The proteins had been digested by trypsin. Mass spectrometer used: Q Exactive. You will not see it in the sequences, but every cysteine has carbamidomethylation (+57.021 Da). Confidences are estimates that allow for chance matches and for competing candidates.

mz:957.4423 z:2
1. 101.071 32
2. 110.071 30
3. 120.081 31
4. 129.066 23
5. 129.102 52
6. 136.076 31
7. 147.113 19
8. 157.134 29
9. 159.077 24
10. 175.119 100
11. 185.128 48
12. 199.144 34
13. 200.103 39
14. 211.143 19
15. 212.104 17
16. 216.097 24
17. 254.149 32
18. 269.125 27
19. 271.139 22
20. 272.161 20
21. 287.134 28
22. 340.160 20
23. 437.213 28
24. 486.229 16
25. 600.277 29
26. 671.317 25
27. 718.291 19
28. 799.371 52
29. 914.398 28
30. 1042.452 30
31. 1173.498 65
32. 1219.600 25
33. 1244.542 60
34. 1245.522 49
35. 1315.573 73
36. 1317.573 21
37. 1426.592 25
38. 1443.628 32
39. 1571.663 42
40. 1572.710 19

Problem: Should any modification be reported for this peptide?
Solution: The answer is no.

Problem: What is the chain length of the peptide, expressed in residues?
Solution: 18 residues long.

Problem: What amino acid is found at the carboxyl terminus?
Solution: Arginine, i.e. R.

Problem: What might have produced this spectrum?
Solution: LASAGAQAAMQDQAYFDR (99%)

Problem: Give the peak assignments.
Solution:
101.07 → immonium Q
120.08 → immonium F
129.07 → int(AG)
136.08 → immonium Y
157.13 → a(2)
159.08 → int(AS)
175.12 → y(1)
185.13 → b(2)
200.10 → int(AQ)
216.10 → int(SAG)
254.15 → b(3)-H2O
271.14 → int(AQA)
272.16 → b(3)
287.13 → int(ASAG)
437.21 → y(3)
600.28 → y(4)
671.32 → y(5)
799.37 → y(6)
914.40 → y(7)
1042.45 → y(8)
1173.50 → y(9)
1244.54 → y(10)
1315.57 → y(11)
1426.59 → y(12)-NH3
1443.63 → y(12)